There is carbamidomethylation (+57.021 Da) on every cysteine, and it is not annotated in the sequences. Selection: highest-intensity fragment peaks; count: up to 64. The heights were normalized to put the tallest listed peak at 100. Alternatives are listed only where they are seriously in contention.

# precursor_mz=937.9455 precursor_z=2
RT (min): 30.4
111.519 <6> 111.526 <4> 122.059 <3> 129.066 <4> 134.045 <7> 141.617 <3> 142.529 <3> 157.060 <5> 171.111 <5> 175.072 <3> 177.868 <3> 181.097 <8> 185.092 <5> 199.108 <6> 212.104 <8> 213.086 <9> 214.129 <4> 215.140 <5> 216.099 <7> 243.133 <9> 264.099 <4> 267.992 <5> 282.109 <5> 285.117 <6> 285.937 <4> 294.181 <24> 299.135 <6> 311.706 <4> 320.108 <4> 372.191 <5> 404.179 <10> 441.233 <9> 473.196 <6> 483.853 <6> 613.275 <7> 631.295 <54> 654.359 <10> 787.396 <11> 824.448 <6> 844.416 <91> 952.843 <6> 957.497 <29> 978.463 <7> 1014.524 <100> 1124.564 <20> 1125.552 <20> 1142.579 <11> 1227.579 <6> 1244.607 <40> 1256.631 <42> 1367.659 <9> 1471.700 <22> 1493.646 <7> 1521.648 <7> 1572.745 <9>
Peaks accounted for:
134.05: y(1)
157.06: b(2)-H2O
171.11: internal GL
175.07: b(2)
181.10: internal PT-H2O
199.11: internal PT
214.13: internal GR
215.14: internal TL
216.10: internal SQ
243.13: internal LE
285.12: b(3)-H2O
320.11: y(3)
404.18: b(4)
441.23: internal PTLE
473.20: b(5)-H2O
613.28: y(6)-H2O
631.30: y(6)
787.40: y(7)
844.42: y(8)
957.50: y(9)
1014.52: y(10)
1124.56: y(11)-H2O
1125.55: y(11)-NH3
1142.58: y(11)
1227.58: b(12)-NH3
1244.61: b(12)
1256.63: y(12)
1367.66: y(13)-NH3
1471.70: y(14)
1572.75: y(15)
Sequence: SSQTSQNQGLGRPTLEGD (firm, 99%)
Formula: C74H123N25O32
Monoisotopic mass: 1873.8766 Da
Precursor mass error: -0.1 ppm
Backbone bonds with an ion: 12 of 17
Protein: DNA-directed RNA polymerase II subunit GRINL1A (POLR2M, P0CAP2)
Residues: 123-140
Protein's organism: Homo sapiens
Order taken from the database: S5-Q6, P13-L15, E16-G17

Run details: Sample from Homo sapiens. The spectra were recorded with HCD fragmentation.